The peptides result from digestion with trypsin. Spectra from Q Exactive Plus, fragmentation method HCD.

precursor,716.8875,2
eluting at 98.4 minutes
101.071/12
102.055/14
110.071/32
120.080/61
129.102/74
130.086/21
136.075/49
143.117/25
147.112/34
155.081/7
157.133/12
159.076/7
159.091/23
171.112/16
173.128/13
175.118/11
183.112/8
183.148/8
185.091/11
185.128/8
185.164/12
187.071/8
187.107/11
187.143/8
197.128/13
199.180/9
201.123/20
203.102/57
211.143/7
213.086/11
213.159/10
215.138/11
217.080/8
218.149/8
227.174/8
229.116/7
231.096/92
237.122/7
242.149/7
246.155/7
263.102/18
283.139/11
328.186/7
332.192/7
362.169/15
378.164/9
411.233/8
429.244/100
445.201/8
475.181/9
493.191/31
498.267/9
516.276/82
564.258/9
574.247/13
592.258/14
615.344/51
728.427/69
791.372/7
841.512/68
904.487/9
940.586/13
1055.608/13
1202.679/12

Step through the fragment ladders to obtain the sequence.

The precursor ion at m/z 716.8875 carries charge 2+, so its neutral mass is 1431.760 Da.

Take water plus a proton (19.018) as the start and read the y series from the C-terminus:
y1 147.112: +128.094 = K
y2 218.149: +71.037 = A
y 332.192: +114.043 = tentatively N, or G + G
y 429.244: +97.052 = P
y 516.276: +87.032 = S
y 615.344: +99.068 = V
y 728.427: +113.083 = L/I
y 841.512: +113.085 = L/I
y 940.586: +99.074 = V
y 1055.608: +115.022 = D
y 1202.679: +147.071 = F
Difference between MH+ and the last y ion: 230.09 = a gap, perhaps E + T

With a proton (1.007) as the starting point, the b ladder from the N-terminus reads:
b2 231.096: +230.089 = a gap, perhaps E + T
b3 378.164: +147.068 = F
b4 493.191: +115.027 = D
b5 592.258: +99.067 = V

From these steps alone: [230.089 Da]FDVLLVSP[114.043 Da]AK. L is written for L/I.

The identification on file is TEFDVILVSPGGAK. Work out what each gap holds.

The gap of 230.089 is TE, calculated 230.090.
The gap of 114.043 is GG, calculated 114.043.
Peptide mass: 1431.761 Da (calculated).

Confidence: very strong
Peak labels:
m/z 102.06: immonium E
m/z 120.08: immonium F
m/z 129.10: y1-H2O
m/z 130.09: y1-NH3
m/z 147.11: y1
m/z 155.08: internal PG
m/z 185.09: internal SP
m/z 185.16: internal VI-CO
m/z 187.11: internal VS
m/z 199.18: internal IL-CO
m/z 201.12: y2-NH3
m/z 203.10: a2
m/z 213.09: b2-H2O
m/z 213.16: internal VI
m/z 218.15: y2
m/z 227.17: internal IL
m/z 231.10: b2
m/z 263.10: internal FD
m/z 283.14: internal PGGA
m/z 328.19: internal DVI
m/z 332.19: y4
m/z 362.17: internal FDV
m/z 378.16: b3
m/z 429.24: y5
m/z 475.18: b4-H2O
m/z 493.19: b4
m/z 498.27: y6-H2O
m/z 516.28: y6
m/z 574.25: b5-H2O
m/z 592.26: b5
m/z 615.34: y7
m/z 728.43: y8
m/z 841.51: y9
m/z 940.59: y10
m/z 1055.61: y11
m/z 1202.68: y12